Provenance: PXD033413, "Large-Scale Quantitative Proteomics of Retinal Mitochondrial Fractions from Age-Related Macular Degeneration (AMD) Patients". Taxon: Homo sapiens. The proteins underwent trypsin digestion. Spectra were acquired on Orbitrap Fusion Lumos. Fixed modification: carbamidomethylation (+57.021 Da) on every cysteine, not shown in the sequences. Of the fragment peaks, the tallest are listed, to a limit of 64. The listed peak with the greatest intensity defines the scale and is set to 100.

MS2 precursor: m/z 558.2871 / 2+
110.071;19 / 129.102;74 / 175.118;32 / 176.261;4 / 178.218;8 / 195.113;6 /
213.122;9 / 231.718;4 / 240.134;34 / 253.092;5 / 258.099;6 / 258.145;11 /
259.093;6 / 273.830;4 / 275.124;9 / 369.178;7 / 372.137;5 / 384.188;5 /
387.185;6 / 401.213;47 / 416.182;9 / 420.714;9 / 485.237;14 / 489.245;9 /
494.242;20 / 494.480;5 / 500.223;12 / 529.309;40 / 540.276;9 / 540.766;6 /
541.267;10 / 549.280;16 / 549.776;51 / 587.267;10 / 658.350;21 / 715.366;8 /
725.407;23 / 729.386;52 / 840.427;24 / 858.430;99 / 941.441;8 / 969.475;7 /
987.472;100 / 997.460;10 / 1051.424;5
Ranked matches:
1. KEEAEKPER (confident, 99%)
Formula: C46H78N14O18 | Error: -2.0 ppm | Share of listed intensity explained: 70% | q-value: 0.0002 | From protein: Glucosidase 2 subunit beta (PRKCSH, P14314) | Protein's organism: Homo sapiens | Neutral mass: 1114.560 Da
Peak labels: y1+ 175.118; b2-H2O+ 240.134; b2+ 258.145; internal-EE 259.093; b3-H2O+ 369.178; y3-NH3+ 384.188; b3+ 387.185; y3+ 401.213; y7-H2O++ 420.714; y8-H2O++ 485.237; y8++ 494.242; y4+ 529.309; precursor-H2O++ 549.280; precursor-NH3++ 549.776; b5+ 587.267; y5+ 658.350; b6+ 715.366; y6+ 729.386; y7-H2O+ 840.427; y7+ 858.430; y8+ 987.472